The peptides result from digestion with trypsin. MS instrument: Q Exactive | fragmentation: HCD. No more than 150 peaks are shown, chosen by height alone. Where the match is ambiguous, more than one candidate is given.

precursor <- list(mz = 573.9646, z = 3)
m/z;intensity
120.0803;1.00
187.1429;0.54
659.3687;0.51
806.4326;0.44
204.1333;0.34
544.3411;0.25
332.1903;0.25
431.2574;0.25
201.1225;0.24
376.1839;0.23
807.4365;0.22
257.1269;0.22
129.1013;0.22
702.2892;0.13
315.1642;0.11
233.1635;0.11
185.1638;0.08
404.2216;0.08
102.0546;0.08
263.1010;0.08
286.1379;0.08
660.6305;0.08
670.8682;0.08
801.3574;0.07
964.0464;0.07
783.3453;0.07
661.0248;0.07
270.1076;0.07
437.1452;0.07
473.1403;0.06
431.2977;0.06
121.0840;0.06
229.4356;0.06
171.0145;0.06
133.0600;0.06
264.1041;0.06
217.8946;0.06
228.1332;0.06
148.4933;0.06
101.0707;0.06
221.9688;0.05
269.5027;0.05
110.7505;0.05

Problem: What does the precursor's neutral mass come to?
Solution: 1718.872 Da; that is (m/z − 1.00728) times 3.

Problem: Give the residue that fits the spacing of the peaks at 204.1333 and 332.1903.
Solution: Measured gap 128.0570 versus residue mass 128.0586: a match to glutamine (Q).

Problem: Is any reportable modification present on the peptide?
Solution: The answer is no.

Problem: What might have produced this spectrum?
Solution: TLGDGEEVLFDIVQGK (99%)

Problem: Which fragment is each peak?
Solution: [(120.0803, "F immonium"), (187.1429, "a2"), (659.3687, "y6"), (806.4326, "y7"), (204.1333, "y2"), (544.3411, "y5"), (332.1903, "y3"), (431.2574, "y4"), (376.1839, "internal LFD"), (807.4365, "y7 isotope"), (129.1013, "y1-H2O"), (702.2892, "b7"), (315.1642, "y3-NH3"), (102.0546, "E immonium"), (263.1010, "internal FD"), (286.1379, "internal LGD"), (801.3574, "b8"), (783.3453, "b8-H2O"), (121.0840, "F immonium isotope"), (228.1332, "internal VQ"), (101.0707, "Q immonium")]

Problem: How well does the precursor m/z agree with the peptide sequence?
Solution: A theoretical m/z of 573.9648 puts the error at -0.4 ppm.